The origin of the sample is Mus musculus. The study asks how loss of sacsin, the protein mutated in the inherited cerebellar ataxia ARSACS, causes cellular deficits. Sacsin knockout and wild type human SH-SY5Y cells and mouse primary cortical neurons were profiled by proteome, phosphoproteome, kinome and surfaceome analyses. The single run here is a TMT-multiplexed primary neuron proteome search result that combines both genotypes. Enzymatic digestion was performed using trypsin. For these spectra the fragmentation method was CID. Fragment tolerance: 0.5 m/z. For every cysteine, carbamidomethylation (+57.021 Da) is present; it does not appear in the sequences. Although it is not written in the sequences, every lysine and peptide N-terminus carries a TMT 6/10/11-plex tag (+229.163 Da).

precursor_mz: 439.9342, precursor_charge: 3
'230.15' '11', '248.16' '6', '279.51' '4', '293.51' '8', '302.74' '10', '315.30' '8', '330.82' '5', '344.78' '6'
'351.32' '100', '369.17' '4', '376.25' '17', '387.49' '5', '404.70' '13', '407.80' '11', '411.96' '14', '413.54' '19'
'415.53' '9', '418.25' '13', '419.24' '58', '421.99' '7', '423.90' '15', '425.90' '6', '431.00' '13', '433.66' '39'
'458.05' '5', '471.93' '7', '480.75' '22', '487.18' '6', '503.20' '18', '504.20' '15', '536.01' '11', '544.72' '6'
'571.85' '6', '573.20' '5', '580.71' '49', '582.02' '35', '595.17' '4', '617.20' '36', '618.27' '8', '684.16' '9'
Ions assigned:
y1 376.25
y3 617.20
y5++ 431.00
b4++ 351.32
b5++ 407.80
b6++ 471.93
y2-NH3 487.18
y3 13C 618.27
Peptide candidates:
#1 AREDLQK (0.95)
Theoretical neutral mass: 1316.7818 Da | Precursor error: -0.8 ppm | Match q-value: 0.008 | Taxon: Mus musculus